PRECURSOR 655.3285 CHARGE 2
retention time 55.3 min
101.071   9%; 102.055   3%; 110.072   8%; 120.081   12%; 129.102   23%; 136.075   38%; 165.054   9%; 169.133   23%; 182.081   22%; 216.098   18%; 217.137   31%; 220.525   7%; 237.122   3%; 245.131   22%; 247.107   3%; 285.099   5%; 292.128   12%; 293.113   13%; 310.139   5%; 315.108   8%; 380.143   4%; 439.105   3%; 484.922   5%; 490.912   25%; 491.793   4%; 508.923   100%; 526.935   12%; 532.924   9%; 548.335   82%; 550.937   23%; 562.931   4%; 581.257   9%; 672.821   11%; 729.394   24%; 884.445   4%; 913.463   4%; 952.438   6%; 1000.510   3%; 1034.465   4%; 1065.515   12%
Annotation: y1 +Y = 182.08, y2 +Q = 310.14, y5 +PSS = 581.26, y8 +KEN = 952.44, y9 +I = 1065.52, b2 +LM = 245.13, b6 = 729.39, b9 +PSS = 1000.51, y2-H2O = 292.13, y2-NH3 = 293.11, y3-NH3 = 380.14, a2 = 217.14, imm(Q) = 101.07, imm(E) = 102.06, imm(Y) = 136.08
Possible peptides: {"LMIKENPSSQY": 0.99}
PTMs: none; Formula: C57H92N14O19S; Explained intensity: 34%; Backbone bonds with an ion: 5 of 10

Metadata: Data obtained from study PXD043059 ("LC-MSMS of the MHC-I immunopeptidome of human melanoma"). Derived from Homo sapiens. The sample: extract: MHC class I immunoprecipitated peptides. These peptides were analyzed without prior protease digestion. Measured on orbitrap.